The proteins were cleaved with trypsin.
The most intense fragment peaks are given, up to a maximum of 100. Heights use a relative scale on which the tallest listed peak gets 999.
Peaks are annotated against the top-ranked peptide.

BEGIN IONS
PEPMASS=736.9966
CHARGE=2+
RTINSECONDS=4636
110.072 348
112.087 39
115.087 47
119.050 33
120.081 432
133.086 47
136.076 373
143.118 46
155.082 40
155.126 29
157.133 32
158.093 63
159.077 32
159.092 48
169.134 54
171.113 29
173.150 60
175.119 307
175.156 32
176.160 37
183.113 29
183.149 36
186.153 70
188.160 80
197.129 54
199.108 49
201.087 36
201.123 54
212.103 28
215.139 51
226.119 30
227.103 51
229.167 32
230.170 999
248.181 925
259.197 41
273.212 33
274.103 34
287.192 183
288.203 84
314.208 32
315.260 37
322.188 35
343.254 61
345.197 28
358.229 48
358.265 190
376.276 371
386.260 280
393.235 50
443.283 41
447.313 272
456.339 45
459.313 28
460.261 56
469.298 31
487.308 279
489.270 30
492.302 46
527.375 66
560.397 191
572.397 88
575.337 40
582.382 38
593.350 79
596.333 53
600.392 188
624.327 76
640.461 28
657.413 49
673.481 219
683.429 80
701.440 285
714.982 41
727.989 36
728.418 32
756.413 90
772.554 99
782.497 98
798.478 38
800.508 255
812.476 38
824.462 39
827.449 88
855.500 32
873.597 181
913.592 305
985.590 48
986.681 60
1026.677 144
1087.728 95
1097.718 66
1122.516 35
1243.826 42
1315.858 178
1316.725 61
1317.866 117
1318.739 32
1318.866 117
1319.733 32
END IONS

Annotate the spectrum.
376.276 y1, 447.313 y2, 560.397 y3, 673.481 y4, 772.554 y5, 873.597 y6, 986.681 y7, 1087.728 y8, 287.192 b1, 386.260 b2, 487.308 b3, 600.392 b4, 701.440 b5, 800.508 b6, 913.592 b7, 1026.677 b8, 1097.718 b9, 469.298 b3-18, 582.382 b4-18, 683.429 b5-18, 782.497 b6-18, 259.197 a1, 358.265 a2, 459.313 a3, 572.397 a4, 727.989 precursor-18^2, 314.208 internal VTI, 230.170 tag ion

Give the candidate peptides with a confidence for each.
{"(tmt)-GVTITVLLAK(tmt)": "almost certain"}

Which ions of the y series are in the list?
y1, y2, y3, y4, y5, y6, y7 and y8.

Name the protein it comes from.
Dihydrolipoamide acetyltransferase component of pyruvate dehydrogenase complex (Synpcc7942_1068, Q31PC1), residues 256 to 265; it is shared, with other genes numbering 1.